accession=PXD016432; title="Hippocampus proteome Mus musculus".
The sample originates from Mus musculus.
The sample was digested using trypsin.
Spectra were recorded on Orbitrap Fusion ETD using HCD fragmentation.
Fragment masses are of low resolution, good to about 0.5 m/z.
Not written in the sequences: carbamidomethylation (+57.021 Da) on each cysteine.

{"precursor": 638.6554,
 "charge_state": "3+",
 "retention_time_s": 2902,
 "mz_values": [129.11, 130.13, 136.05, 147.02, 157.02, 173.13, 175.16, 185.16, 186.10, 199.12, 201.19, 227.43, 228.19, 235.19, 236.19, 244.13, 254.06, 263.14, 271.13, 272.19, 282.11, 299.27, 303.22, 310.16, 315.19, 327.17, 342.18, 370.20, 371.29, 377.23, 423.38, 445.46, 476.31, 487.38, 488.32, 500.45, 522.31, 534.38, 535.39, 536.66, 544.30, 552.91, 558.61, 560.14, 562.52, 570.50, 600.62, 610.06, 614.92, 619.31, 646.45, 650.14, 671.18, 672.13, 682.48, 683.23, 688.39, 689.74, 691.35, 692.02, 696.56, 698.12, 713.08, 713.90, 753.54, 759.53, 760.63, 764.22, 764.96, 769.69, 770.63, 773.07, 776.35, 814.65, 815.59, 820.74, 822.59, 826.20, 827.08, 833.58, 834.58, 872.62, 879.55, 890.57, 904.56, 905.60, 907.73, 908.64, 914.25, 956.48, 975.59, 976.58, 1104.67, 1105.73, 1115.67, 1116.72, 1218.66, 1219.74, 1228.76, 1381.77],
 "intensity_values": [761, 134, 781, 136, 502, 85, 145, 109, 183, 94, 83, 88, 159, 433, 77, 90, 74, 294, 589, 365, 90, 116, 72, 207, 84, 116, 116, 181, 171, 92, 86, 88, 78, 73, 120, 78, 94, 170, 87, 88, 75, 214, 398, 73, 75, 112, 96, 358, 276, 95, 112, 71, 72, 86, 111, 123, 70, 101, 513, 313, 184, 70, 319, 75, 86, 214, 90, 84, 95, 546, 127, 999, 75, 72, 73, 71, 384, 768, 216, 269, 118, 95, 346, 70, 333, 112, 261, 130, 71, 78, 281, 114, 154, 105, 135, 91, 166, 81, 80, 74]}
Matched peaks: 175.16 = y1 +R, 272.19 = y2 +P, 371.29 = y3 +V, 534.38 = y4 +Y, 776.35 = y6 +NK, 833.58 = y7 +G, 904.56 = y8 +A, 975.59 = y9 +A, 488.32 = y9^2+, 1104.67 = y10 +E, 552.91 = y10^2+, 1218.66 = y11 +N, 610.06 = y11^2+, 1381.77 = y12 +Y, 773.07 = y13^2+ +Y, 822.59 = y14^2+ +V, 879.55 = y15^2+ +N, 271.13 = b2 +(carb)-IN, 370.20 = b3 +V, 815.59 = y7-H2O, 129.11 = a1, 342.18 = a3, 157.02 = b1 or y1-H2O, 136.05 = imm Y, 834.58 = y7 M+1, 905.60 = y8 M+1, 976.58 = y9 M+1, 1105.73 = y10 M+1, 1219.74 = y11 M+1
Proposed sequence: (carb)-INVYYNEAAGNKYVPR, strong, 90%
Molecular formula: C86H128N24O26
Intensity explained: 44%
Bond coverage: 14 of 15
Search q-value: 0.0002
Protein match: Tubulin beta-2A chain (Tubb2a, Q7TMM9)
Location: 47-62
Order not fixed by the main ion series: N11-K12